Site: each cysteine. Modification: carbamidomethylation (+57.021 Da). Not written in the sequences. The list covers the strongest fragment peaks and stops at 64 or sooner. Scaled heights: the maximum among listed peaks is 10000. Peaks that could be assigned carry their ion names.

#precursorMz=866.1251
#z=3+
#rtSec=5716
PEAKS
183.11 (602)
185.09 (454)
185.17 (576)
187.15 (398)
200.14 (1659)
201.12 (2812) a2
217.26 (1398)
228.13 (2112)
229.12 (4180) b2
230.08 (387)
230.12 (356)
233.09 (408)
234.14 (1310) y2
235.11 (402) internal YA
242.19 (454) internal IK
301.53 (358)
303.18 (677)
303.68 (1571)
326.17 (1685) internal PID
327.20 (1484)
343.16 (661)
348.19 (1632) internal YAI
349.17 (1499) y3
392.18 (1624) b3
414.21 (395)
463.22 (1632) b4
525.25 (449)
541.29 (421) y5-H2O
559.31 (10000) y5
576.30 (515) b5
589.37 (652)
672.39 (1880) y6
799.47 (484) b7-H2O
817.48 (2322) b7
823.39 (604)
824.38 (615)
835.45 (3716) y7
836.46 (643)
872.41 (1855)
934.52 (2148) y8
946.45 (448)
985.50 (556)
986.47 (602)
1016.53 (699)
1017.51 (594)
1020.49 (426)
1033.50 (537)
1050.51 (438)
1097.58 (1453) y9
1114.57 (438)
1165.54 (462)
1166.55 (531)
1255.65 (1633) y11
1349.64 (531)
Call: VEYAIKLPGNQQGTYVYLPIDSK 99%
Mods: none | Precursor mass error: -1.9 ppm | Share of listed intensity explained: 63% | Bond coverage: 13 of 22 | Protein's organism: Streptococcus mutans | Observed mass: 2595.353 Da

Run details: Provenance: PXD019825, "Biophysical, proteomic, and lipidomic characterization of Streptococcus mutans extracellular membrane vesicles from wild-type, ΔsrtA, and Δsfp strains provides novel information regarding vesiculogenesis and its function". Source species: Streptococcus mutans serotype C. The sample: material: cytoplasmic membrane; medium: Terleckyj defined medium; genotype: wild type. The peptides come from proteins digested with trypsin. Data acquired on Q Exactive HF.